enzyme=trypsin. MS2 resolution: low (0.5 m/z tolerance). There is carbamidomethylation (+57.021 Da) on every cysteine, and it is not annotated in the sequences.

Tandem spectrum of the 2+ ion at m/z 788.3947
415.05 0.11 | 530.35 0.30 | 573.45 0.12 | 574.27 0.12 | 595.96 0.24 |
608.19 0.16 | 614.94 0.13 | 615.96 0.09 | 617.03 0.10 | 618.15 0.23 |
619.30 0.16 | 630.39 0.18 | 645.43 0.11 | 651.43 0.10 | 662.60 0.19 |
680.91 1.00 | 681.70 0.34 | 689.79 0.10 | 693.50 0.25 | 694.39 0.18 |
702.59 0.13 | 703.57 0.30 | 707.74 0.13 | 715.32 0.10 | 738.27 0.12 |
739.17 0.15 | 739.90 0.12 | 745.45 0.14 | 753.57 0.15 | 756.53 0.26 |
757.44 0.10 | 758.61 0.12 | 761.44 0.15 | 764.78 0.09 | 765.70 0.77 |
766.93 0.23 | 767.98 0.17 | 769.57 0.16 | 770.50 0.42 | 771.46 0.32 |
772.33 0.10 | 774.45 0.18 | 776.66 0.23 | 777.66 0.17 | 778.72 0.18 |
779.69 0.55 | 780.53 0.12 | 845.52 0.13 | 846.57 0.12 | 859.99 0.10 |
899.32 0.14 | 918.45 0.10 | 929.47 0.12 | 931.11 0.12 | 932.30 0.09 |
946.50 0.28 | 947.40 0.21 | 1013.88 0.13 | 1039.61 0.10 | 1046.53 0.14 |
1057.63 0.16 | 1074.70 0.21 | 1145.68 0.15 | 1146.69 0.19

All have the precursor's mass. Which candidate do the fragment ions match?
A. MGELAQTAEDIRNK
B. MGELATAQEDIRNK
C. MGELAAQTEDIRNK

Answer: A
Matches (b and y ions) = 13 for A, 10 for B and 10 for C.

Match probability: 0.99
Interpreted peaks:
mz,ion
530.35,y4
645.43,y5 +D
774.45,y6 +E
845.52,y7 +A
946.50,y8 +T
1074.70,y9 +Q
1145.68,y10 +A
573.45,y10++
630.39,b6
1046.53,b10
929.47,y8-NH3
779.69,parent-H2O++
947.40,y8 isotope